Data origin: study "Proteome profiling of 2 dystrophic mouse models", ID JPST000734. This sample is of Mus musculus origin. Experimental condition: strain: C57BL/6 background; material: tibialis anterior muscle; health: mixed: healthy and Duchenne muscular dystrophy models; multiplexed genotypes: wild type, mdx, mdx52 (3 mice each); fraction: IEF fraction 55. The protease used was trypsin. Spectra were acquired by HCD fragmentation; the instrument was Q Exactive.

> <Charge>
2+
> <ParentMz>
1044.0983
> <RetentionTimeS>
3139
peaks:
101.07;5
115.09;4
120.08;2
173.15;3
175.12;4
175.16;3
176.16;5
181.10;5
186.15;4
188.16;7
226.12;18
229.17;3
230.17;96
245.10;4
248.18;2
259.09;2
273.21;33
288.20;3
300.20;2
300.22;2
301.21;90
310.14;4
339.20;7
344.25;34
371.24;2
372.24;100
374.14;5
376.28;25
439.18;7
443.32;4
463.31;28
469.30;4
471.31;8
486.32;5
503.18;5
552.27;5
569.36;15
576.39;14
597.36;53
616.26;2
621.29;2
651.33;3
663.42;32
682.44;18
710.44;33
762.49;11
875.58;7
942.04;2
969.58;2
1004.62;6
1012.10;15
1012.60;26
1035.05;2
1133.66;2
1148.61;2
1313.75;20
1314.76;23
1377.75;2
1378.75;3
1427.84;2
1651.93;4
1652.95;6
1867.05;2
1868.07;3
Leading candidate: [TMT6plex]-AAPQLPM[Oxidation]EELVSLSK[TMT6plex], 99%
Explained intensity: 87%
Backbone bonds with an ion: 13 of 14
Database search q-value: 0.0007
Protein: Afamin (Afm, O89020)
Position in protein: 438-452
Order not shown by the fragments: P6-M7
Annotated peaks: 376.28: y1 +K[TMT6plex] | 463.31: y2 +S | 576.39: y3 +L | 663.42: y4 +S | 762.49: y5 +V | 875.58: y6 +L | 1004.62: y7 +E | 1133.66: y8 +E | 1377.75: y10 +PM[Oxidation] | 301.21: b1 +[TMT6plex]-A | 372.24: b2 +A | 469.30: b3 +P | 597.36: b4 +Q | 710.44: b5 +L | 1313.75: y10-64 | 1148.61: b9-64 | 273.21: a1 | 344.25: a2 | 569.36: a4 | 682.44: a5 | 1012.10: precursor-64^2 | 226.12: int PQ | 245.10: int PM[Oxidation] | 259.09: int EE | 339.20: int PQL | 374.14: int PM[Oxidation]E | 503.18: int PM[Oxidation]EE | 616.26: int PM[Oxidation]EEL | 101.07: imm. Q | 230.17: whole tag | 1012.60: precursor-64^2 M+1 | 1314.76: y10-64 M+1 | 1378.75: y10 M+1